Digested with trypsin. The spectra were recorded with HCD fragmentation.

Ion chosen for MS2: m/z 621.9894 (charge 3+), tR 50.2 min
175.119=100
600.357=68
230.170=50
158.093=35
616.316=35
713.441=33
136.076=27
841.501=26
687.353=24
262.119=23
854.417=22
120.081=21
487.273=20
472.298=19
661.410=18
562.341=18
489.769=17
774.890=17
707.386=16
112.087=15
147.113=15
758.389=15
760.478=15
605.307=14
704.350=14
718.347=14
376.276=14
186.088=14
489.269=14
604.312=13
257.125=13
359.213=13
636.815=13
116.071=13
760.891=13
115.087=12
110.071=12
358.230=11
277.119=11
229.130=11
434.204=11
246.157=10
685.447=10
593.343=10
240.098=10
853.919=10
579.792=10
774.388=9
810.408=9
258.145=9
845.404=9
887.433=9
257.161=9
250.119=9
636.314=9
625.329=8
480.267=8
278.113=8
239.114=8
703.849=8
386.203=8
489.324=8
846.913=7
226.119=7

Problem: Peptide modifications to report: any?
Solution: Yes. Reportable: a TMT 6/10/11-plex tag on the N-terminus.

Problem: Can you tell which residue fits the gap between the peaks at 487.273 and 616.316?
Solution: The interval measures 129.043 and matches glutamate (E), residue mass 129.043.

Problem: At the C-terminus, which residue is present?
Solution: R, that is, arginine.

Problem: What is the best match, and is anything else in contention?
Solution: [TMT6plex]-GAEEAAENRNYLAAR - 0.99

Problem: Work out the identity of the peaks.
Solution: y1 (175.119), y2 (246.157), y5 (593.343), y6 (707.386), y8^2 (489.269), b2 (358.230), b3 (487.273), b4 (616.316), b5 (687.353), b6 (758.389), b7 (887.433), b10^2 (636.314), b12^2 (774.388), y1-NH3 (158.093), y2-NH3 (229.130), Imm-R-NH3 (112.087), Imm-Y (136.076), whole tag (230.170), b10^2 M+1 (636.815), b12^2 M+1 (774.890)